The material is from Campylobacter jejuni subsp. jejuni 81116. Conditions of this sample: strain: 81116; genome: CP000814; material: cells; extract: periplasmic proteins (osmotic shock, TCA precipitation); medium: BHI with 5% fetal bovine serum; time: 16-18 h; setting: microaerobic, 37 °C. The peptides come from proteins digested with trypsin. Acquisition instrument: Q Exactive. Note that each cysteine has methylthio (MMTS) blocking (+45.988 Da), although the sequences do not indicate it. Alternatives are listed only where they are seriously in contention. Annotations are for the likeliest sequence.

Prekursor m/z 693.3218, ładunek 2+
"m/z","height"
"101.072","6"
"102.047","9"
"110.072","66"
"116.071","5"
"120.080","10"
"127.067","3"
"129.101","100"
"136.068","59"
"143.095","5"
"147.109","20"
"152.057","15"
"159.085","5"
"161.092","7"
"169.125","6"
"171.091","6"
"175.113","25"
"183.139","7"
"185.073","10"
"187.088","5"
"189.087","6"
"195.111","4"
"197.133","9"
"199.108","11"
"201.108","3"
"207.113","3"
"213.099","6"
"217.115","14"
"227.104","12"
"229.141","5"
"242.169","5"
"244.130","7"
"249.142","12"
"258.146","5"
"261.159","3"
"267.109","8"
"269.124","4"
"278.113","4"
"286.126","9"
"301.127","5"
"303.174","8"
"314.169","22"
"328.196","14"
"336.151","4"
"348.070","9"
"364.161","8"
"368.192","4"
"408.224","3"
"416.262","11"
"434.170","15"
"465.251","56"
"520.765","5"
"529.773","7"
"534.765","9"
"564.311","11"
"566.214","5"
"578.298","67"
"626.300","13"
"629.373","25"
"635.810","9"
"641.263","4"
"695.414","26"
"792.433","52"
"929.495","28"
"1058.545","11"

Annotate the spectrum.
  303.17 y2
  416.26 y3
  629.37 y5
  792.43 y6
  929.50 y7
  465.25 y7++
  1058.55 y8
  529.77 y8++
  578.30 y9++
  635.81 y10++
  520.77 y8-H2O++
  364.16 internal PEH
  641.26 internal PEHYN
  101.07 Q immonium
  110.07 H immonium

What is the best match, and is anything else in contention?
DDPEHYNVIQR [very high, 99%]

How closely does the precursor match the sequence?
The expected m/z is 693.3258, making the error -5.8 ppm.

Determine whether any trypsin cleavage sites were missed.
No site was missed.

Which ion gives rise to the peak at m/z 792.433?
The ion at m/z 792.433 is y6, corresponding to the last 6 residues (YNVIQR), charge 1+.